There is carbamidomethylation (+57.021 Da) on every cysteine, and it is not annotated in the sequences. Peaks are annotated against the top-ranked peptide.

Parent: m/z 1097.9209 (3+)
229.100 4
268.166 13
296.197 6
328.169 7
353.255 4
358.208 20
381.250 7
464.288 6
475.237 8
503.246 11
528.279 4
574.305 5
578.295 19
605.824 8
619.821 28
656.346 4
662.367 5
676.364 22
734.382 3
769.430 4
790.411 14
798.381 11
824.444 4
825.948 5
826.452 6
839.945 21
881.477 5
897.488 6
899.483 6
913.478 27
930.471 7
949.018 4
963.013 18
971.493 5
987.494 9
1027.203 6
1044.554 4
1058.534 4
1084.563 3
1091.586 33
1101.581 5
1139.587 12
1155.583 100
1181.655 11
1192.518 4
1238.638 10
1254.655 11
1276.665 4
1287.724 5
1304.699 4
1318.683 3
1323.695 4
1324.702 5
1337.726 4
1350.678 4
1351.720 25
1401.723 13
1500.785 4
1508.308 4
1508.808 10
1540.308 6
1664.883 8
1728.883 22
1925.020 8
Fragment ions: 358.208 -> y3 | 930.471 -> y9 | 987.494 -> y10 | 1058.534 -> y11 | 1155.583 -> y12 | 578.295 -> y12²⁺ | 1254.655 -> y13 | 1401.723 -> y14 | 1500.785 -> y15 | 1728.883 -> y17 | 1276.665 -> y25²⁺ | 1540.308 -> y30²⁺ | 1027.203 -> y30³⁺ | 1181.655 -> b23²⁺ | 1091.586 -> y12-CH4SO | 1337.726 -> y14-CH4SO | 1664.883 -> y17-CH4SO | 1508.308 -> y30-CH4SO²⁺ | 268.166 -> int(PGL) | 328.169 -> int(PMV) | 381.250 -> int(PGLL) | 475.237 -> int(PMVF) | 574.305 -> int(PMVFV) | 1508.808 -> y30-CH4SO²⁺ isotope
Match: IVPGLLM(ox)GALQFGHLPMVFVPAGPM(ox)ASGLPNK (confidence 0.90)
Calculated monoisotopic mass: 3290.7382 Da
Bond coverage: 11 of 31
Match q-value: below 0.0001
Protein: Phosphogluconate dehydratase (edd1, Q0KCF2)
Order not shown by the fragments: I1-V2, P3-M7, G8-L15, P16-M17, P24-L29, P30-K32

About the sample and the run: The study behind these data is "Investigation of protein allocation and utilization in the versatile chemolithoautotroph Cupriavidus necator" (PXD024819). Material from Cupriavidus necator H16 was analysed. Recorded for this sample: strain: H16 (DSM 428); genome: GCA_000009285.2; material: whole cells; setting: chemostat steady state; medium: minimal medium, ammonium limitation (fructose carbon source); dilution rate: 0.25 per hour. Proteolysis: trypsin. Fragment spectra were generated by HCD and measured on Q Exactive HF.